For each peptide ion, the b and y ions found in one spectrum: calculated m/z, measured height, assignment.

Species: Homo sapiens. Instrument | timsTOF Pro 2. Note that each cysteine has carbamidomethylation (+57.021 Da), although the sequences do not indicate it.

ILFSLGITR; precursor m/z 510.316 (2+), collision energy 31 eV
- m/z:374.244, intensity:376, label:b3
- m/z:559.356, intensity:543, label:y5
- m/z:646.388, intensity:999, label:y6
- m/z:793.457, intensity:710, label:y7
- m/z:906.541, intensity:243, label:y8

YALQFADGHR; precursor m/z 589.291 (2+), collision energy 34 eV
- m/z:369.199, intensity:336, label:y3
- m/z:555.263, intensity:239, label:y5
- m/z:702.332, intensity:999, label:y6
- m/z:830.390, intensity:810, label:y7
- m/z:1014.512, intensity:534, label:y9

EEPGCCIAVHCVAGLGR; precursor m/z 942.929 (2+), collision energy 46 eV
- m/z:345.224, intensity:749, label:y3
- m/z:402.246, intensity:888, label:y4
- m/z:473.283, intensity:888, label:y5
- m/z:573.197, intensity:259, label:b5
- m/z:732.382, intensity:962, label:y7
- m/z:869.441, intensity:999, label:y8
- m/z:917.349, intensity:990, label:b8
- m/z:968.509, intensity:749, label:y9
- m/z:1016.418, intensity:435, label:b9
- m/z:1039.547, intensity:675, label:y10
- m/z:1153.476, intensity:666, label:b10

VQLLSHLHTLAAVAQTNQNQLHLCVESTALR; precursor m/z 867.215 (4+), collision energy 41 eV
- m/z:454.302, intensity:444, label:b4
- m/z:464.772, intensity:343, label:b8++
- m/z:571.838, intensity:517, label:b10++
- m/z:593.306, intensity:398, label:y10++
- m/z:607.356, intensity:999, label:b11++
- m/z:642.875, intensity:533, label:b12++
- m/z:676.362, intensity:300, label:y6
- m/z:678.393, intensity:288, label:b6
- m/z:692.409, intensity:686, label:b13++
- m/z:770.899, intensity:423, label:y13++
- m/z:775.431, intensity:423, label:y7
- m/z:891.949, intensity:432, label:y15++
- m/z:935.461, intensity:639, label:y8
- m/z:942.473, intensity:262, label:y16++
- m/z:1029.584, intensity:250, label:b9
- m/z:1042.021, intensity:626, label:y18++
- m/z:1091.555, intensity:538, label:y19++
- m/z:1127.074, intensity:559, label:y20++
- m/z:1162.592, intensity:444, label:y21++
- m/z:1185.604, intensity:237, label:y10
- m/z:1269.658, intensity:203, label:y23++

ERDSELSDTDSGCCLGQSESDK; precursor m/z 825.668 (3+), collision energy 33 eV
- m/z:309.130, intensity:622, label:b5++
- m/z:349.172, intensity:305, label:y3
- m/z:432.209, intensity:357, label:y8++
- m/z:466.701, intensity:473, label:b8++
- m/z:478.214, intensity:417, label:y4
- m/z:512.224, intensity:437, label:y9++
- m/z:517.225, intensity:329, label:b9++
- m/z:565.246, intensity:634, label:y5
- m/z:574.739, intensity:353, label:b10++
- m/z:592.240, intensity:361, label:y10++
- m/z:617.253, intensity:734, label:b5
- m/z:618.255, intensity:514, label:b11++
- m/z:620.750, intensity:959, label:y11++
- m/z:646.766, intensity:281, label:b12++
- m/z:664.266, intensity:481, label:y12++
- m/z:693.305, intensity:229, label:y6
- m/z:726.781, intensity:493, label:b13++
- m/z:730.337, intensity:493, label:b6
- m/z:750.326, intensity:405, label:y7
- m/z:772.304, intensity:297, label:y14++
- m/z:806.796, intensity:999, label:b14++
- m/z:817.369, intensity:357, label:b7
- m/z:863.338, intensity:381, label:b15++
- m/z:863.411, intensity:429, label:y8
- m/z:873.333, intensity:317, label:y16++
- m/z:929.875, intensity:341, label:y17++
- m/z:932.396, intensity:329, label:b8
- m/z:955.878, intensity:485, label:b17++
- m/z:999.394, intensity:490, label:b18++
- m/z:1023.441, intensity:201, label:y9
- m/z:1033.443, intensity:369, label:b9
- m/z:1107.432, intensity:337, label:b20++
- m/z:1148.470, intensity:353, label:b10
- m/z:1183.472, intensity:333, label:y10
- m/z:1240.493, intensity:217, label:y11
- m/z:1292.524, intensity:345, label:b12
- m/z:1327.525, intensity:221, label:y12
- m/z:1452.554, intensity:173, label:b13

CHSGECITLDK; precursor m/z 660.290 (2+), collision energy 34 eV
- m/z:298.097, intensity:500, label:b2
- m/z:476.271, intensity:480, label:y4
- m/z:589.356, intensity:579, label:y5
- m/z:731.224, intensity:388, label:b6
- m/z:749.386, intensity:999, label:y6
- m/z:935.450, intensity:585, label:y8
- m/z:1022.482, intensity:408, label:y9
- m/z:1058.439, intensity:697, label:b9

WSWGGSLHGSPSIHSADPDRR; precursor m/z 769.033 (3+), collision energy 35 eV
- m/z:533.773, intensity:999, label:y9++
- m/z:543.300, intensity:749, label:y4
- m/z:822.914, intensity:533, label:y15++
- m/z:911.416, intensity:516, label:b8
- m/z:968.437, intensity:405, label:b9
- m/z:1055.469, intensity:261, label:b10

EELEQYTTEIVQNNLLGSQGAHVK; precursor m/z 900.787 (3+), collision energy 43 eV
- m/z:259.092, intensity:417, label:b2
- m/z:372.177, intensity:677, label:b3
- m/z:383.240, intensity:417, label:y3
- m/z:501.219, intensity:739, label:b4
- m/z:511.299, intensity:402, label:y5
- m/z:629.278, intensity:317, label:b5
- m/z:639.357, intensity:516, label:y6
- m/z:683.365, intensity:284, label:y13++
- m/z:726.389, intensity:530, label:y7
- m/z:783.411, intensity:833, label:y8
- m/z:792.341, intensity:346, label:b6
- m/z:893.389, intensity:819, label:b7
- m/z:896.495, intensity:502, label:y9
- m/z:904.487, intensity:284, label:y17++
- m/z:1036.542, intensity:502, label:y19++
- m/z:1100.572, intensity:999, label:y20++
- m/z:1236.563, intensity:223, label:b10
- m/z:1577.876, intensity:374, label:y15

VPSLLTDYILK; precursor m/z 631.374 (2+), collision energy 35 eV
- m/z:260.197, intensity:528, label:y2
- m/z:284.160, intensity:533, label:b3
- m/z:373.281, intensity:697, label:y3
- m/z:397.245, intensity:466, label:b4
- m/z:536.344, intensity:625, label:y4
- m/z:611.376, intensity:999, label:b6
- m/z:651.371, intensity:359, label:y5
- m/z:726.403, intensity:533, label:b7
- m/z:752.419, intensity:958, label:y6
- m/z:865.503, intensity:461, label:y7
- m/z:978.587, intensity:651, label:y8
- m/z:1002.551, intensity:277, label:b9
- m/z:1065.619, intensity:256, label:y9
- m/z:1162.672, intensity:471, label:y10

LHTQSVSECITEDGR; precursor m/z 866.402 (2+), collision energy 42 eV
- m/z:251.150, intensity:639, label:b2
- m/z:476.210, intensity:670, label:y4
- m/z:577.258, intensity:832, label:y5
- m/z:666.357, intensity:832, label:b6
- m/z:753.389, intensity:999, label:b7
- m/z:979.415, intensity:385, label:y8
- m/z:1066.447, intensity:521, label:y9
- m/z:1481.654, intensity:379, label:y13

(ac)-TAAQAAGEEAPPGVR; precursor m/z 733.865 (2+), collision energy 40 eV
- m/z:215.103, intensity:184, label:b2
- m/z:414.198, intensity:751, label:b4
- m/z:428.262, intensity:621, label:y4
- m/z:485.235, intensity:999, label:b5
- m/z:525.314, intensity:788, label:y5
- m/z:596.352, intensity:891, label:y6
- m/z:613.294, intensity:475, label:b7
- m/z:725.394, intensity:135, label:y7
- m/z:854.437, intensity:443, label:y8
- m/z:871.379, intensity:394, label:b9
- m/z:911.458, intensity:648, label:y9
- m/z:982.495, intensity:567, label:y10
- m/z:1053.532, intensity:599, label:y11
- m/z:1181.591, intensity:292, label:y12